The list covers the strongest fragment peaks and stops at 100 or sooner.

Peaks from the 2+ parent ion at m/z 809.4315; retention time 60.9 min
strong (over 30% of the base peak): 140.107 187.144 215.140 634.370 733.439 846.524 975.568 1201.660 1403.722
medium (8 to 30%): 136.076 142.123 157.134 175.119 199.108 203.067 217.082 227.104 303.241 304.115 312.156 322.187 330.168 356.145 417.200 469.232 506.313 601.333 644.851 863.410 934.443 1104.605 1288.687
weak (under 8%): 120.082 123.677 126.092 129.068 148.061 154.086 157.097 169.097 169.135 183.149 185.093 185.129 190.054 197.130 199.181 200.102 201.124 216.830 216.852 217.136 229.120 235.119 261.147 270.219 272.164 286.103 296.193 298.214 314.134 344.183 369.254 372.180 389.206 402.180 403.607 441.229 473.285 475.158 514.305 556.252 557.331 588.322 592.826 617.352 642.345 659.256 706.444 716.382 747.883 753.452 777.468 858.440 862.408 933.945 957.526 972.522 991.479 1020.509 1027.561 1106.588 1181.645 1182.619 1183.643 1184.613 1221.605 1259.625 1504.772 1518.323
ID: ITDSPEEIVQK[Propionyl]FR
Assignment confidence: strong, 90%
Explained intensity: 63%
Bonds covered: 12 of 12
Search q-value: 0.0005
From protein: Tryptophan--tRNA ligase, mitochondrial (WARS2, Q9UGM6)
Residues: 240-252
Observed mass: 1616.848 Da
What each peak is: 1201.660: y9, 733.439: y5, 187.144: a2, 634.370: y4, 215.140: b2, 846.524: y6, 1403.722: y11, 975.568: y7, 601.333: y9^2, 175.119: y1, 1288.687: y10, 1104.605: y8, 356.145: int(PEE), 322.187: y2, 227.104: int(PE), 506.313: y3, 203.067: int(DS), 417.200: b4, 312.156: b3-18, 644.851: y10^2, 469.232: int(PEEI), 304.115: int(TDS), 199.108: int(PE-28), 330.168: b3, 217.082: int(TD), 197.130: b2-18, 389.206: a4, 372.180: int(EEI), 1504.772: y12, 1183.643: y9-18, 120.082: immonium F, 592.826: y9-17^2, 157.097: int(SP-28), 185.093: int(SP), 314.134: int(SPE), 286.103: int(TDS-18)

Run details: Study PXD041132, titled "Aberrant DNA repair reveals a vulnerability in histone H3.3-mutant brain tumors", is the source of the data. In terms of species, the sample is from Homo sapiens. Sample details: strain: U2OS; material: cells (histone gel bands from total extract). Peptides were generated by digestion with trypsin. The spectra come from Q Exactive HF, and fragmentation was by HCD.